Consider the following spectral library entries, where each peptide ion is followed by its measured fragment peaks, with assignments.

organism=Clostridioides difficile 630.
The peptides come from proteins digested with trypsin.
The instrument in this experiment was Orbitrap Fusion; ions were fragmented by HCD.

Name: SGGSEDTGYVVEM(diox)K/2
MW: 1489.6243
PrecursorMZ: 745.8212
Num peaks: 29
145.060 29 b2
146.525 7
147.113 11 y1
157.060 8
165.538 8
173.426 19
173.444 100
187.777 8
199.071 7 internal SE-H2O
202.082 28 b3
217.082 13 internal SE
243.319 8
271.104 14 b4-H2O
289.116 15 b4
310.144 64 y2
332.113 9
400.146 13 b5-H2O
421.171 59 y3-H2O
439.182 40 y3
463.230 9
463.415 11
470.671 10
534.282 10
538.254 76 y4
637.329 40 y5
857.409 38 y7
958.453 24 y8
1073.476 32 y9
1255.693 11
Confidence: 90%